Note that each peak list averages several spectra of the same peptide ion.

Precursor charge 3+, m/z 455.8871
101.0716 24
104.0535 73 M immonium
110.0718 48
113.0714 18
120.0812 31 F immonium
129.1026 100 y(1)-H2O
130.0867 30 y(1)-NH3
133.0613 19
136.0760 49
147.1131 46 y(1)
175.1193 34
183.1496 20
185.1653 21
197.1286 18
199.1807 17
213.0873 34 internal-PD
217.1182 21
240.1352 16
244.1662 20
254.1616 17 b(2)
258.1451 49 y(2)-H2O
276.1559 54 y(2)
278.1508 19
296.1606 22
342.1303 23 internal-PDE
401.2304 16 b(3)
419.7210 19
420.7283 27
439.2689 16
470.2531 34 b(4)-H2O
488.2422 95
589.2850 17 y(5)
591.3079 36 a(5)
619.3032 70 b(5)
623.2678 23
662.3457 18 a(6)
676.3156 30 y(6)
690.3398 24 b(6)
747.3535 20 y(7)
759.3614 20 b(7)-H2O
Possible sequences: {"RPFSMASTPDEK": 0.99}
Modified residues: none
Theoretical neutral mass: 1364.6395 Da
Explained intensity: 58%
Backbone bonds with an ion: 7 of 11
Taxon: Escherichia coli
Order not shown by the fragments: R1-P2, S4-M5, T8-D10

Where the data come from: Species sampled: Escherichia coli. Dissociation method: HCD.